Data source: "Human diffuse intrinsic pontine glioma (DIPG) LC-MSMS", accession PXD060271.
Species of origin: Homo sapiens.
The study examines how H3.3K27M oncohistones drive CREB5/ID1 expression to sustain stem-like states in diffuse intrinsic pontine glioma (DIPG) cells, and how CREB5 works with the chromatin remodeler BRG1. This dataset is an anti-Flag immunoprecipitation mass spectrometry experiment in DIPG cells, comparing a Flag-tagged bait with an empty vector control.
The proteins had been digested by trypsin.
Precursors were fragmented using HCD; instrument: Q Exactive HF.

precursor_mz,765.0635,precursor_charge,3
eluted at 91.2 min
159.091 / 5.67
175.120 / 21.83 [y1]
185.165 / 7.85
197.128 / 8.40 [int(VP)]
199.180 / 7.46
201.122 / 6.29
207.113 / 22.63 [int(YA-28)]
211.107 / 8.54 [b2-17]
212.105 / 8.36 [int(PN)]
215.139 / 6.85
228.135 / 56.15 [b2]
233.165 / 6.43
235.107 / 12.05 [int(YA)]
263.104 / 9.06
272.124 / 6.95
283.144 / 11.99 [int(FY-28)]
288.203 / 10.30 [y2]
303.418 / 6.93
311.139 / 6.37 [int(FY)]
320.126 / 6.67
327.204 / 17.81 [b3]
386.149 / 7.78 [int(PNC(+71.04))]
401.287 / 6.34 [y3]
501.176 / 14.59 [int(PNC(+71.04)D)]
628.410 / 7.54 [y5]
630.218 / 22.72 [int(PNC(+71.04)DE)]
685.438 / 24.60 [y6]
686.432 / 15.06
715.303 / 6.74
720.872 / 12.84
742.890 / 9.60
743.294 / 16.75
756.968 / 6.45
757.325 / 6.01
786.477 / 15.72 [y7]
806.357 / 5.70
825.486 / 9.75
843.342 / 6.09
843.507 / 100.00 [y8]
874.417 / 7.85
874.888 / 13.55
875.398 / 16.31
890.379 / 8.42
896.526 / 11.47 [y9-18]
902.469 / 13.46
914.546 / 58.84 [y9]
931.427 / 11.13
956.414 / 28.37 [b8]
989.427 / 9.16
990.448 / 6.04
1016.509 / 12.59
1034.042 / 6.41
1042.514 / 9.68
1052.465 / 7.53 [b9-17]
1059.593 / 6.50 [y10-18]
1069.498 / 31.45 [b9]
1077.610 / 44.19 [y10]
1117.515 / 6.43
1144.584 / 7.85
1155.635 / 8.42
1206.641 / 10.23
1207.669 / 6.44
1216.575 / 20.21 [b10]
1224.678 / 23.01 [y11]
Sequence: VQVPNC(+71.04)DEIFYAGTGNLLLR
Confidence: high, 99%
Close rivals: n/a
Intensity explained: 66%
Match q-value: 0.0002
Species: Homo sapiens
Order taken from the database: V1-Q2, P4-E8, N16-L17